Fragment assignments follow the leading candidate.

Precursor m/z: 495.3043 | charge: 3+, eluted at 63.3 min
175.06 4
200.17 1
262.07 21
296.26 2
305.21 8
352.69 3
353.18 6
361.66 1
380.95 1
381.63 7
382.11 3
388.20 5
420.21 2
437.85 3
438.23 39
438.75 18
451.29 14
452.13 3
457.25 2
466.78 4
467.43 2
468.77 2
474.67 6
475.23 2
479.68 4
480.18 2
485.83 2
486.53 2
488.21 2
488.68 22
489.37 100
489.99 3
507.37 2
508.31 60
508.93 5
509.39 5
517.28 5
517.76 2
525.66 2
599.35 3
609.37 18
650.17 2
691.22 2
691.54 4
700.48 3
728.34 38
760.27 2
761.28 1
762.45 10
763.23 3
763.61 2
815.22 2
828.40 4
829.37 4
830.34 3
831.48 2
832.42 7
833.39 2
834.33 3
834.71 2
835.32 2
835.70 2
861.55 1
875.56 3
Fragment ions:
mz,ion
451.29,y_1 +K[TMTpro]
508.31,y_2 +G
609.37,y_3 +T
305.21,y_3(2+)
475.23,b_2 +[TMTpro]-AV
762.45,b_5 +SEA
875.56,b_6 +L
438.23,b_6(2+)
488.68,b_7(2+) +T
517.28,b_8(2+) +G
457.25,b_2-H2O
452.13,y_1 isotope
Best candidate: [TMTpro]-AVSEALTGK[TMTpro]
ID confidence: confident, 99%
Modifications: a TMTpro tag on the N-terminus and a TMTpro tag on K9
Chemical formula: C53[13C]14H116N12[15N]4O20
Explained intensity: 37%
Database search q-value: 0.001
Protein match: Putative ATP-binding protein (KY5_5277c, A0A291QFS6)
Location: 28-36
Organism: Streptomyces formicae

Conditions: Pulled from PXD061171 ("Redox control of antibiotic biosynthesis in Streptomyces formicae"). Sample source (organism): Streptomyces formicae. Sample conditions: material: whole-cell biomass; medium: SFM agar; time: 5 days growth. Proteins were proteolysed with trypsin. Precursors were fragmented using CID; instrument: Orbitrap Eclipse. Fragment m/z values are accurate only to about 0.5.